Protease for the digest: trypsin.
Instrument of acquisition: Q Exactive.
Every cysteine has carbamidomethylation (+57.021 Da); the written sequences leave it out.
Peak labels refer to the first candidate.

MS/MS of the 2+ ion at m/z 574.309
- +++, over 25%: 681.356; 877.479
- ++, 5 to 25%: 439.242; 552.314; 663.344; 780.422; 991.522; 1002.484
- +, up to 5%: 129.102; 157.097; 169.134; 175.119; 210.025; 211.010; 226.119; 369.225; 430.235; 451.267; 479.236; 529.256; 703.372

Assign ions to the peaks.
175.119,y1+ +R
451.267,y3+ +YI
552.314,y4+ +T
681.356,y5+ +E
780.422,y6+ +V
877.479,y7+ +P
439.242,y7++
991.522,y8+ +N
157.097,b2+ +GV
663.344,y5-H2O+
430.235,y7-H2O++
129.102,a2+

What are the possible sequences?
GVNPVETYIR, probability 0.99

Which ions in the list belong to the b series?
b2.

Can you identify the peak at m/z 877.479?
m/z: 877.479 | Ion: y7+ | Description: the last 7 residues (PVETYIR), charge 1+

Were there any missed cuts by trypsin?
None were missed.